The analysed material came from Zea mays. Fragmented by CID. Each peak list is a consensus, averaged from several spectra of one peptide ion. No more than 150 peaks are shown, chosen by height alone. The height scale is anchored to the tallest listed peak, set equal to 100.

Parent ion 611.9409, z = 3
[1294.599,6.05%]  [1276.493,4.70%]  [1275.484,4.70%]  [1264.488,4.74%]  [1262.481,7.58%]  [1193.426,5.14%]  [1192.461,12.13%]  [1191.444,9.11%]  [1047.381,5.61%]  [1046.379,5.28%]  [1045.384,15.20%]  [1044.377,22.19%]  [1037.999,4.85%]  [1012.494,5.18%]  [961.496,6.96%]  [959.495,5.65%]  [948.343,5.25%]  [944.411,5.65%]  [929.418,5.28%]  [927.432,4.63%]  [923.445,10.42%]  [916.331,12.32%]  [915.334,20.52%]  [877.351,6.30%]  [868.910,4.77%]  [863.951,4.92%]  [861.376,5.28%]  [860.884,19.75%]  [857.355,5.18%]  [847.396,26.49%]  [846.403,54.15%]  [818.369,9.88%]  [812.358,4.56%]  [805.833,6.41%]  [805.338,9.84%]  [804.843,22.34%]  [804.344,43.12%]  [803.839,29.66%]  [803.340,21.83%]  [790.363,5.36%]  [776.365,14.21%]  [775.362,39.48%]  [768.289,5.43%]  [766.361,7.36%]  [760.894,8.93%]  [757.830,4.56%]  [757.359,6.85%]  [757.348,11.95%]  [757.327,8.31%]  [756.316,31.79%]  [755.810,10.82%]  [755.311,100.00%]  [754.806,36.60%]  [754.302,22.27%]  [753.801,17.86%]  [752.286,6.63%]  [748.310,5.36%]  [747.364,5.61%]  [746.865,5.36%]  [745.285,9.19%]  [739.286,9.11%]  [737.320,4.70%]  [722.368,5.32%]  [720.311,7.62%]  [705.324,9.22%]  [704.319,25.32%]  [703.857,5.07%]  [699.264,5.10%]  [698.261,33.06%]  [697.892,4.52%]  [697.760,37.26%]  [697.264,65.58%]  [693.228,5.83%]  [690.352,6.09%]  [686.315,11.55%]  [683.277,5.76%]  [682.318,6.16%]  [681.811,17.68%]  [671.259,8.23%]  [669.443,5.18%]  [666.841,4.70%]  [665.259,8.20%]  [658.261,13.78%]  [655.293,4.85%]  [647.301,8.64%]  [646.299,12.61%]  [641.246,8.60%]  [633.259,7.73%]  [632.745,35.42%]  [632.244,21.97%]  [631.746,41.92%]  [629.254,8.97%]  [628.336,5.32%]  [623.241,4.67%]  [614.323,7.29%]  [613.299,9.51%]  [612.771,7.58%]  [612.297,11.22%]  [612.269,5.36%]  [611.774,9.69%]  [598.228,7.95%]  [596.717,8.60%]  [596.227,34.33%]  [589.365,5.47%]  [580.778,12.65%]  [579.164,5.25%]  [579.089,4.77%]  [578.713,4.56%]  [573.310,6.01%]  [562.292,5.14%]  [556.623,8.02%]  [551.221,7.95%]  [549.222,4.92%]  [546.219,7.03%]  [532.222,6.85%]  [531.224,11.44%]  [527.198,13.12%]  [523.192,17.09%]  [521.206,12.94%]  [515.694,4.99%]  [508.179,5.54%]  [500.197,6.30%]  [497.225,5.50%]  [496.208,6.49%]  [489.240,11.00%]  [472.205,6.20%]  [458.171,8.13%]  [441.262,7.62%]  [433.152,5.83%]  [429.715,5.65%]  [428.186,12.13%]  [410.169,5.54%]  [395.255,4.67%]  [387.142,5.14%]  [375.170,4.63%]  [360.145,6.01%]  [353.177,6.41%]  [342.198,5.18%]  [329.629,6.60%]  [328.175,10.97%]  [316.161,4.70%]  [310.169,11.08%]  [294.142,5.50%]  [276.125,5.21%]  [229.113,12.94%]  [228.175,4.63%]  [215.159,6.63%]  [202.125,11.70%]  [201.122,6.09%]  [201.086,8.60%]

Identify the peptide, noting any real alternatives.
{"EVVLMAFEC[+57.0215]PHC[+57.0215]GER": "high"}

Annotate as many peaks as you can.
755.311,y6
697.264,y11²⁺
804.344,y13²⁺+2i
631.746,y10²⁺
697.760,y11²⁺+i
754.806,y12²⁺+2i
596.227,y9²⁺
698.261,y11²⁺+2i
756.316,y6+i
803.839,y13²⁺+i
804.843,y13²⁺+3i
754.302,y12²⁺+i
1044.377,y8
632.244,y10²⁺+i
803.340,y13²⁺
915.334,y7
753.801,y12²⁺
1045.384,y8+i
658.261,y5
229.113,b2
521.206,y4
916.331,y7+i
1192.461,y9+i
310.169,b3-H2O
328.175,b3
745.285,y12-NH3²⁺
1191.444,y9
641.246,y5-NH3
757.327,y6+2i
458.171,y7²⁺
441.262,b4
1262.481,y10
329.629,y5²⁺
201.122,a2
1047.381,y8+3i
508.179,internal AFEC[+57.0215]
1046.379,y8+2i
316.161,internal LMA
737.320,b12²⁺
623.241,y10-NH3²⁺

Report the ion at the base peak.
m/z 755.311, ion y6, the last 6 residues (PHCGER), charge 1+.

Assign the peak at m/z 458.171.
The peak at m/z 458.171 is y7²⁺: the last 7 residues (CPHCGER), charge 2+.

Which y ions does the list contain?
y4, y5, y6, y7, y8, y9, y10, y11, y12 and y13.